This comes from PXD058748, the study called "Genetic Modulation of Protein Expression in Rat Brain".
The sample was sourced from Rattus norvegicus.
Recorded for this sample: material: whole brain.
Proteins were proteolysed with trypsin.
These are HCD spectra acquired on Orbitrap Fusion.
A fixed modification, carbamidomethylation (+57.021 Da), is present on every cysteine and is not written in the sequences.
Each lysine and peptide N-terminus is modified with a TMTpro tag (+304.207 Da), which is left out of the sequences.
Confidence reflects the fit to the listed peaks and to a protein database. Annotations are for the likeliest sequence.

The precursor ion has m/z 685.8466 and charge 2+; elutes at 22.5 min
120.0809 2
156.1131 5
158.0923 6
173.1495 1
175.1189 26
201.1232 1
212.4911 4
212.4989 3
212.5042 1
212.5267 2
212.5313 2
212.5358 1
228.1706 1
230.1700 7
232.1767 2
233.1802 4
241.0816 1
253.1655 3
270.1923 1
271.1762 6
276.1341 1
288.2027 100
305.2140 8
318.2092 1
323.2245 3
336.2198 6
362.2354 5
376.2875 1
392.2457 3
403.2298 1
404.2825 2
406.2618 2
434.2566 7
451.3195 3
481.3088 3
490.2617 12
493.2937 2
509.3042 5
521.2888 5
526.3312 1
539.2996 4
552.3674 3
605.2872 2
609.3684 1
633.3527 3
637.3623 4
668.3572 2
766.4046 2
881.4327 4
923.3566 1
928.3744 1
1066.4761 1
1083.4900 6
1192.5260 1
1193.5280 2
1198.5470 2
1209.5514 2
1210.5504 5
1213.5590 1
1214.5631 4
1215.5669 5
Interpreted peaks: 175.1189 [y1 +R], 288.2027 [y2 +I], 403.2298 [y3 +D], 490.2617 [y4 +S], 605.2872 [y5 +D], 362.2354 [b1 +G], 509.3042 [b2 +F], 637.3623 [b3 +Q], 766.4046 [b4 +E], 881.4327 [b5 +D], 1083.4900 [b7 +SD], 158.0923 [y1-NH3], 270.1923 [y2-H2O], 271.1762 [y2-NH3], 481.3088 [a2], 609.3684 [a3], 276.1341 [int. FQ], 120.0809 [Imm-F], 305.2140 [whole tag]
Leading candidate: GFQEDSDIR - 0.99
Calculated monoisotopic mass: 1369.6798 Da
Bonds covered: 8 of 8
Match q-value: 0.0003
Protein: Endoplasmic reticulum transmembrane helix translocase (Atp13a1, A6KAB6)
Protein positions: 202-210
Taxon: Rattus norvegicus
Precursor neutral mass: 1369.679 Da
Order taken from the database: none